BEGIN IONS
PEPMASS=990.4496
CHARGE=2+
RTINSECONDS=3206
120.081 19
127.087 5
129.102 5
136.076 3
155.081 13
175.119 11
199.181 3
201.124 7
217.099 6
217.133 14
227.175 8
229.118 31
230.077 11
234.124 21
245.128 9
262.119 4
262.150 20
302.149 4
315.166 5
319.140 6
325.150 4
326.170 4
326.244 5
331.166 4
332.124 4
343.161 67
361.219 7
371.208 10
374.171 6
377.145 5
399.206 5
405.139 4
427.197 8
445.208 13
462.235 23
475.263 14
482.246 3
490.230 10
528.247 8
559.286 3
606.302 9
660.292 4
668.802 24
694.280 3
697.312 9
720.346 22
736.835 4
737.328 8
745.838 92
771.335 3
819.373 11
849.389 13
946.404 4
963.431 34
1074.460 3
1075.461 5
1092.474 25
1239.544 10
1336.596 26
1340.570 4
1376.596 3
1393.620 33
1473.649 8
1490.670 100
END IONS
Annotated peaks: 1490.670 is y13, 745.838 is y13 2+, 343.161 is b3, 963.431 is y8, 1393.620 is y12, 229.118 is b2, 1336.596 is y11, 1092.474 is y9, 668.802 is y11 2+, 462.235 is a4, 720.346 is y6, 234.124 is int(NF-CO), 262.150 is y2, 120.081 is imm F, 475.263 is y4, 849.389 is y7, 155.081 is int(PG), 819.373 is y14 2+, 175.119 is y1, 230.077 is int(DN), 490.230 is b4, 1239.544 is y10, 606.302 is y5, 697.312 is y12 2+, 245.128 is y2-NH3, 528.247 is int(PGPFE), 1473.649 is y13-NH3, 737.328 is y13-NH3 2+, 361.219 is y3, 201.124 is a2, 374.171 is int(PFE), 127.087 is int(PG-CO), 377.145 is int(DNF), 399.206 is int(FPGP), 315.166 is a3, 736.835 is y13-H2O 2+, 660.292 is y11-NH3 2+, 325.150 is b3-H2O, 302.149 is int(FPG), 946.404 is y8-NH3, 262.119 is int(NF), 1376.596 is y12-NH3, 1074.460 is y9-H2O
Candidate sequences:
* LDNFPGPFENENMNVSR, 99%
Mods: none
Monoisotopic mass: 1978.8843 Da
Mass error: +0.2 ppm
Explained intensity: 86%
Bonds covered: 15 of 16
Protein match: GH20802p (Dmel\CG2233, Q9W3L4)
Taxon: Drosophila melanogaster
Measured neutral mass: 1978.885 Da

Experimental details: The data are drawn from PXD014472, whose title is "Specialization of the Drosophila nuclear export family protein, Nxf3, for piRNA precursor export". Biological source: Drosophila melanogaster. Ovaries from about 100 w1118 flies lysed in RIPA buffer, Nxf3 immunoprecipitated with an antibody on protein A/G magnetic beads, trypsin-digested on beads, analysed on a Q Exactive HF and searched with SequestHT in Proteome Discoverer 2.2. Conditions of this sample: strain: w1118; material: ovary; genotype: wild type (control); time: 3-5 days old; treatment: Nxf3 immunoprecipitation; extract: anti-Nxf3 immunoprecipitate, on-bead trypsin digest. Digest: trypsin. Peptides were fragmented with HCD and the spectra were recorded on Q Exactive HF.